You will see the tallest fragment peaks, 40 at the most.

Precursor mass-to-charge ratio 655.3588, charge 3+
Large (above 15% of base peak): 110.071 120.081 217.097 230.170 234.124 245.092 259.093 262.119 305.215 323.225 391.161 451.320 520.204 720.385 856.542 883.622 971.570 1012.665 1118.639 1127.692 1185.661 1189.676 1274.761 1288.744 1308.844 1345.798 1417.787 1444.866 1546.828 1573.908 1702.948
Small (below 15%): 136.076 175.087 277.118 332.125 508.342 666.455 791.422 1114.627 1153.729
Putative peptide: NFEEVAFDEK(tmtpro)K(tmtpro) (prob. 99%)
Mods: a TMTpro tag on K10 and a TMTpro tag on K11 | Elemental formula: C77[13C]14H140N16[15N]4O27 | Error: -0.1 ppm | Bonds covered: 9 of 10 | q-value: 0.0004 | From protein: Protein disulfide-isomerase (P4hb, P04785) | Observed mass: 1963.055 Da | Order not fixed by the main ion series: N1-F2
Fragment assignments: y6 at 1345.798; a2 at 234.124; y5 at 1274.761; Imm-F at 120.081; y1 at 451.320; b2 at 262.119; y4 at 1127.692; b3 at 391.161; y7 at 1444.866; y3 at 1012.665; y8 at 1573.908; b2-NH3 at 245.092; internal-EE at 259.093; y9 at 1702.948; b4 at 520.204; tag ion at 305.215; y2 at 883.622; internal-FE at 277.118

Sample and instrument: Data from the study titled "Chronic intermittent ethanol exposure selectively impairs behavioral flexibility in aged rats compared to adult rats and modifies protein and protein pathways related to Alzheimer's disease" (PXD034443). Sample from Rattus norvegicus. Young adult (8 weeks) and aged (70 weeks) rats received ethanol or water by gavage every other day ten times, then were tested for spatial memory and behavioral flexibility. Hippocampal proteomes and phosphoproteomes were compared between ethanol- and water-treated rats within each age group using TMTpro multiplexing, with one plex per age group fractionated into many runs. Sample details: material: hippocampus; time: young adult (8 weeks old at start); tmt mix: ethanol gavage and water gavage rats; fraction: 15. Proteolysis: trypsin. Instrument of acquisition: Q Exactive HF.